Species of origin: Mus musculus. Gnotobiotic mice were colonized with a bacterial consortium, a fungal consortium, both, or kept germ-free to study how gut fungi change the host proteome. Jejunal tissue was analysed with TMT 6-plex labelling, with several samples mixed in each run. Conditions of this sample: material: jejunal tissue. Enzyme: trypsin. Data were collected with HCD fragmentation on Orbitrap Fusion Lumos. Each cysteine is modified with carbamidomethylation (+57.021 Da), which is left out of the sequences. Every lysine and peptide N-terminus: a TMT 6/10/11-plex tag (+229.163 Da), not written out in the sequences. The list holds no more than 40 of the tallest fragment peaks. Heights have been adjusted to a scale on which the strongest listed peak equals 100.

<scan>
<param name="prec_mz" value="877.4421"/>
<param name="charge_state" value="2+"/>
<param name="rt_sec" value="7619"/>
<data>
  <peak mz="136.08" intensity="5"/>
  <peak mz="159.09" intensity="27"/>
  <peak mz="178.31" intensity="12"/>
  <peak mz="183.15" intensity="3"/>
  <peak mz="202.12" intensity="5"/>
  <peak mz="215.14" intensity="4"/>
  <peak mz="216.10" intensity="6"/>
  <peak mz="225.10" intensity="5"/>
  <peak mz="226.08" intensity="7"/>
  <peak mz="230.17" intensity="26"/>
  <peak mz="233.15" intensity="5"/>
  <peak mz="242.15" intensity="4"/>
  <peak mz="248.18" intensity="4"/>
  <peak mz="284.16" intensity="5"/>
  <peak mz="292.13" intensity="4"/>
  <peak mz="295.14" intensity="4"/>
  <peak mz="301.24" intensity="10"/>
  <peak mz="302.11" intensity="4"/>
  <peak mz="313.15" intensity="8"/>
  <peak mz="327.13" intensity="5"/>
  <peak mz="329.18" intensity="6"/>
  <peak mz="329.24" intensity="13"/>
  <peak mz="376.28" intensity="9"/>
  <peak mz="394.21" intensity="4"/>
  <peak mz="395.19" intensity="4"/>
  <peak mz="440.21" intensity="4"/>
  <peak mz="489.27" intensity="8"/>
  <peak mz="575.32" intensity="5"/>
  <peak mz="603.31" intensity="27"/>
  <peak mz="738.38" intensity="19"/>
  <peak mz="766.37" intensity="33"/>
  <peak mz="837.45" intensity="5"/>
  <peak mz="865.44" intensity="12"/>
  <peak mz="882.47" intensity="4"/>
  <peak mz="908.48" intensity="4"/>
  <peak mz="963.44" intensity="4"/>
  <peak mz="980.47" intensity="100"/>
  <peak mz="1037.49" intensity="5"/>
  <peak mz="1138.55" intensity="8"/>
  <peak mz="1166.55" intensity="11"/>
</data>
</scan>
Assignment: VCNYVDWIQNTI - 0.99
Formula: C76[13C]4H121N18[15N]O23S
Matched intensity: 78%
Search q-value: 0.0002
Precursor neutral mass: 1752.870 Da
Peptide ends: one end was not made by the enzyme
Order taken from the database: I8-N10, T11-I12
Identified fragments: 136.08 (imm(Y)), 159.09 (imm(W)), 215.14 (y2-H2O), 216.10 (internal NT), 230.17 (cleaved tag), 233.15 (y2), 242.15 (internal IQ), 301.24 (a1), 302.11 (internal DW), 329.18 (y3-H2O), 329.24 (b1), 489.27 (b2), 575.32 (a3), 603.31 (b3), 738.38 (a4), 766.37 (b4), 837.45 (a5), 865.44 (b5), 963.44 (b6-NH3), 980.47 (b6), 1138.55 (a7), 1166.55 (b7)